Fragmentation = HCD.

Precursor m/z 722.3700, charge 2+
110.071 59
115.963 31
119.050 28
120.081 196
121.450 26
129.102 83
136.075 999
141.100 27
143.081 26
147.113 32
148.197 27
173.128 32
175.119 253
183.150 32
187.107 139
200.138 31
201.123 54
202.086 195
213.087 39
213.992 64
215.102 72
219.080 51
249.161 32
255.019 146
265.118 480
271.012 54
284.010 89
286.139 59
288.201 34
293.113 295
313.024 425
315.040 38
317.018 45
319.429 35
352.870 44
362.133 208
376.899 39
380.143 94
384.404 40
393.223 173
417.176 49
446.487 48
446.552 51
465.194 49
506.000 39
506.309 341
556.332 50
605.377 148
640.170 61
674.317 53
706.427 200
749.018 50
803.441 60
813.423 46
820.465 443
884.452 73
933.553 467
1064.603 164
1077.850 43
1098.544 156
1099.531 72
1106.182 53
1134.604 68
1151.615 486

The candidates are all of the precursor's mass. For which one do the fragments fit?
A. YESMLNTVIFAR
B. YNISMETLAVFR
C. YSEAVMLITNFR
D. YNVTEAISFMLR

A (YESMLNTVIFAR).

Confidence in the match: 99%
Peak labels:
m/z 120.081: Imm-F
m/z 136.075: Imm-Y
m/z 173.128: int(TV-CO)
m/z 175.119: y1
m/z 201.123: int(TV)
m/z 219.080: int(SM)
m/z 265.118: a2
m/z 293.113: b2
m/z 362.133: b3-H2O
m/z 380.143: b3
m/z 393.223: y3
m/z 506.309: y4
m/z 605.377: y5
m/z 706.427: y6
m/z 803.441: y7-NH3
m/z 820.465: y7
m/z 933.553: y8
m/z 1064.603: y9
m/z 1134.604: y10-NH3
m/z 1151.615: y10